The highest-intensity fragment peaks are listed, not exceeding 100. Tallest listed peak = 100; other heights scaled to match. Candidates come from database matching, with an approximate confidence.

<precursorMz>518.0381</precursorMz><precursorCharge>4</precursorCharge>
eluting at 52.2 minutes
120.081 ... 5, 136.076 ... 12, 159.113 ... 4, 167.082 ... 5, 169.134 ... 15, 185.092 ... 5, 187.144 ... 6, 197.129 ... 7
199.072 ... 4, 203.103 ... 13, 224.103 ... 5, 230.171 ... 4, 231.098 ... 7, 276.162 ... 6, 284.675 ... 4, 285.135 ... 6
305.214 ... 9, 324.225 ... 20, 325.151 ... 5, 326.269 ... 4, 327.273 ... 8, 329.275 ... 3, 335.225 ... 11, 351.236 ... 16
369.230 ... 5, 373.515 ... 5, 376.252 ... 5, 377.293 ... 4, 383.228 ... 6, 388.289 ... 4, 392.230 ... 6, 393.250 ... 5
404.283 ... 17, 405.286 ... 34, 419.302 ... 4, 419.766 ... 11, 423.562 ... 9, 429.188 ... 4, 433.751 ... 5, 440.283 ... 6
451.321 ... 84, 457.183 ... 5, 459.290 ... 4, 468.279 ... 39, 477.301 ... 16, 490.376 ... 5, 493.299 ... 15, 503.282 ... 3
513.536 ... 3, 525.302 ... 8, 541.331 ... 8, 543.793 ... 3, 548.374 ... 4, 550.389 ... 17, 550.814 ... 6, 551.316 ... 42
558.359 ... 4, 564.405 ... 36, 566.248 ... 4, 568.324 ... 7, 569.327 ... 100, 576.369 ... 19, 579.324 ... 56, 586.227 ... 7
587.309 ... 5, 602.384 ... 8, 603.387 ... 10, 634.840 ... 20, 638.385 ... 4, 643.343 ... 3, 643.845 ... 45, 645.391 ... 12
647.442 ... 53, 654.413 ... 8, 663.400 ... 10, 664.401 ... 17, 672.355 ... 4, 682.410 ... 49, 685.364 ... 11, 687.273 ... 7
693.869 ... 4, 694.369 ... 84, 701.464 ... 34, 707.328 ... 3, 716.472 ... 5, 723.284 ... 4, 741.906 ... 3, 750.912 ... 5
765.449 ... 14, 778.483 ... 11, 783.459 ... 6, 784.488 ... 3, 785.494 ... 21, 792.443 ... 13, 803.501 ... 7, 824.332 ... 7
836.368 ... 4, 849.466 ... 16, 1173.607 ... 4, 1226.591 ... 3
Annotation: 120.081 (imm. F), 136.076 (imm. Y), 203.103 (internal TE-CO), 231.098 (internal TE), 285.135 (internal FH), 305.214 (whole tag), 351.236 (y3^2+), 419.766 (y4^2+), 440.283 (a1), 451.321 (y1), 457.183 (internal GDFH), 468.279 (b1), 493.299 (y5^2+), 513.536 (precursor-H2O^4+), 541.331 (a2), 550.814 (y6^2+), 551.316 (b2-H2O), 564.405 (y2), 569.327 (b2), 579.324 (y7^2+), 634.840 (y8-H2O^2+), 643.845 (y8^2+), 654.413 (a3), 664.401 (b3-H2O), 682.410 (b3), 685.364 (y9-H2O^2+), 694.369 (y9^2+), 701.464 (y3), 741.906 (y10-H2O^2+), 750.912 (y10^2+), 765.449 (b4-H2O), 783.459 (b4)
Interpretation: [TMTpro]-YTLTEGDFHHLK[TMTpro] (confidence 0.99)
Chemical formula: C83[13C]14H147N19[15N]4O26
Calculated mass: 2068.1239 Da
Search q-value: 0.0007
Measured neutral mass: 2068.123 Da

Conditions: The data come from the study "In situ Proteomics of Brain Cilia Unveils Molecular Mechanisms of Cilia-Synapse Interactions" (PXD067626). Organism of origin: Mus musculus. Recorded for this sample: extract: streptavidin-enriched biotinylated proteins; fraction: fraction 7. Protein digestion was performed with trypsin. Fragmentation used: HCD.